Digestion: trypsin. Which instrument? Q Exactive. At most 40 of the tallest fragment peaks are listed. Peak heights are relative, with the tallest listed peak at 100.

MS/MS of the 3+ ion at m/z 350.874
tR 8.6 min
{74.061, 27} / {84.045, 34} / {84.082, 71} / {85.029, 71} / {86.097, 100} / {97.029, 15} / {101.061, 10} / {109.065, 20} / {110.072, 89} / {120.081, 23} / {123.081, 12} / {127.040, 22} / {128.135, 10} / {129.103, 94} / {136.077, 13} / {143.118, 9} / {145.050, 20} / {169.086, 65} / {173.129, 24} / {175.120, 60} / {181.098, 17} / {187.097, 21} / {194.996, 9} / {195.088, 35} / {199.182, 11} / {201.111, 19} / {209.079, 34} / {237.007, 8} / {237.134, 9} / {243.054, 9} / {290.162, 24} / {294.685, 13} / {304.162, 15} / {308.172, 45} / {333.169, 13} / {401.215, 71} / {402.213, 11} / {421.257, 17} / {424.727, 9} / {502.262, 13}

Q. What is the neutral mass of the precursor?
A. Neutral mass = 3 × (m/z − 1.00728) = 1049.600 Da.

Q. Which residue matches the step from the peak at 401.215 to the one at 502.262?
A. Gap 101.047: threonine (T), residue mass 101.048.

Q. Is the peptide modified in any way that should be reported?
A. No, there is none to report.

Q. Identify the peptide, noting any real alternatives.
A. HGLLKTPER
Conf.: 99%

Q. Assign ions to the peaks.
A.
74.061,imm T
84.045,imm E-H2O
84.082,imm K-NH3
86.097,imm L/I
110.072,imm H
175.120,y1
195.088,b2
201.111,y3 2+
290.162,b3-H2O
304.162,y2
308.172,b3
401.215,y3
421.257,b4
502.262,y4

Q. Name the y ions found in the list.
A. y1, y2, y3 and y4.

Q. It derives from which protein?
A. GTP cyclohydrolase 1 (folE, A0A0K2GHX1), residues 48 to 56.

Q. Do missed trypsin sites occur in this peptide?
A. The peptide has 1, after K5.